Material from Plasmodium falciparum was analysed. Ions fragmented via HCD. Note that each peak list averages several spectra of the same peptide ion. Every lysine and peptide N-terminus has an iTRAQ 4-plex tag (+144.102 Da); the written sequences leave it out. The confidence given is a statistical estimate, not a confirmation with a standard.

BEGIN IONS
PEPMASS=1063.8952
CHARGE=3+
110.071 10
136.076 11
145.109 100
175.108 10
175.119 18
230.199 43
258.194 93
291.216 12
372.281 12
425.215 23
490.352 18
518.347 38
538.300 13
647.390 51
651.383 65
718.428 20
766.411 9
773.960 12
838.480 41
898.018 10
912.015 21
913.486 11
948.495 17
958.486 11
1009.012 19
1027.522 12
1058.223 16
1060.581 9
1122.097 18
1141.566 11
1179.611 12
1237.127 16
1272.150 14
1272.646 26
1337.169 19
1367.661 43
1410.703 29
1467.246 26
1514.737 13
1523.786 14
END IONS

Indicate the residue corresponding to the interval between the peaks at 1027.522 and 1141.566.
The peaks are 114.044 apart, matching asparagine (N) with residue mass 114.043.

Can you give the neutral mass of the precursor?
(m/z − 1.00728) × 3 = 3188.664 Da.

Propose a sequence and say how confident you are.
IIFEANDILTKEFPENNFDLIYSR
Posterior probability: 99%

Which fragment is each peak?
175.119 -> y(1); 425.215 -> y(3); 538.300 -> y(4); 651.383 -> y(5); 766.411 -> y(6); 913.486 -> y(7); 1027.522 -> y(8); 1141.566 -> y(9); 1367.661 -> y(11); 1514.737 -> y(12); 958.486 -> y(14)++; 1009.012 -> y(15)++; 1122.097 -> y(17)++; 1179.611 -> y(18)++; 1272.150 -> y(20)++; 258.194 -> b(1); 518.347 -> b(3); 647.390 -> b(4); 718.428 -> b(5); 1060.581 -> b(8); 773.960 -> b(11)++; 838.480 -> b(12)++; 912.015 -> b(13)++; 230.199 -> a(1); 490.352 -> a(3); 1058.223 -> prec-NH3+++; 136.076 -> Y immonium; 145.109 -> tag ion; 1272.646 -> y(20)++ isotope

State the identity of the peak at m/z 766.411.
The ion at m/z 766.411 is y(6), corresponding to the last 6 residues (DLIYSR), charge 1+.

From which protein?
Phosphoethanolamine N-methyltransferase (PMT, Q8IDQ9), residues 104 to 127.

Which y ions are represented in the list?
y1, y3, y4, y5, y6, y7, y8, y9, y11, y12, y14, y15, y17, y18 and y20.

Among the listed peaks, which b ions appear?
b1, b3, b4, b5, b8, b11, b12 and b13.